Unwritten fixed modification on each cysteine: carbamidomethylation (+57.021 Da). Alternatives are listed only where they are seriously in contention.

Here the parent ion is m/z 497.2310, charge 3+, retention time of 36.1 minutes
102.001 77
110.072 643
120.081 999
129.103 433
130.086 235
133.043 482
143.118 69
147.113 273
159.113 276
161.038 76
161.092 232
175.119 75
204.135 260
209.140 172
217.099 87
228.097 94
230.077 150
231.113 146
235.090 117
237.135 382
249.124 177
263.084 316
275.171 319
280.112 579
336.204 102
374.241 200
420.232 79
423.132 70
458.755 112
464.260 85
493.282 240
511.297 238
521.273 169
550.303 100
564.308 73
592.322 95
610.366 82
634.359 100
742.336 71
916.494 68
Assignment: CFDNDDIVHVAGK
Chance of being right: 0.99
Lower-ranked matches: none close
Molecular formula: C63H96N18O22S
Precursor error: +3.0 ppm
Share of listed intensity explained: 66%
Cleavages seen: 7 of 12
Observed mass: 1488.671 Da
Order taken from the database: C1-D3, N4-I7
Identified fragments: immonium H = 110.072, immonium F = 120.081, y1-H2O = 129.103, y1-NH3 = 130.086, a1 = 133.043, y1 = 147.113, y2 = 204.135, VH-CO internal = 209.140, DN internal = 230.077, VH internal = 237.135, y3 = 275.171, a2 = 280.112, VHV internal = 336.204, y4 = 374.241, b3 = 423.132, y5 = 511.297, y6 = 610.366

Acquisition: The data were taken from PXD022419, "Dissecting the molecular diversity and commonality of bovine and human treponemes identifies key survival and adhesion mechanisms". The peptides come from proteins digested with trypsin. Mass spectrometer used: Q Exactive.